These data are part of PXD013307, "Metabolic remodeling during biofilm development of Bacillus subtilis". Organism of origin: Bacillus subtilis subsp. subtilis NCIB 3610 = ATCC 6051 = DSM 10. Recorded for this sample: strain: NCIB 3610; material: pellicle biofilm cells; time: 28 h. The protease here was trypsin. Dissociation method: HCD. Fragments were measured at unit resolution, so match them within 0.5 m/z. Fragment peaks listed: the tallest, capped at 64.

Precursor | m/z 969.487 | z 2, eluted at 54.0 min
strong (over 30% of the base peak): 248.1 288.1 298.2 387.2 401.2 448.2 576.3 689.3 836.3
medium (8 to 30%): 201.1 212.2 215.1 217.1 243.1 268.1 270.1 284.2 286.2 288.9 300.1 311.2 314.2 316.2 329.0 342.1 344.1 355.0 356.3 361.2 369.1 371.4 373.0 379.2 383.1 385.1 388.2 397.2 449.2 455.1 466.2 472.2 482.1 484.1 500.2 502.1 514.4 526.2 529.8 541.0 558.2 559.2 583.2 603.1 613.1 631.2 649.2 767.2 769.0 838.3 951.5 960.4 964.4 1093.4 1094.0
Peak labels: 248.1: y2 +TK, 361.2: y3 +L, 448.2: y4 +S, 576.3: y5 +Q, 689.3: y6 +L, 836.3: y7 +F, 964.4: y8 +Q, 316.2: b3 +VSE, 387.2: b4 +A, 500.2: b5 +L, 558.2: y5-H2O, 298.2: b3-H2O, 369.1: b4-H2O, 583.2: b6-H2O, 288.1: a3, 472.2: a5, 960.4: p-H2O^2+, 388.2: b4 13C, 449.2: y4 13C
ID: VSEALTEDEQFLQSLTK
Match probability: 99%
Calculated mass: 1936.9630 Da
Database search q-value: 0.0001
From protein: tRNA(Ile)-lysidine synthase (tilS, P37563)
Position in protein: 222-238
Observed mass: 1936.959 Da
Residues whose order the peaks leave open: V1-E3, T6-E9, T16-K17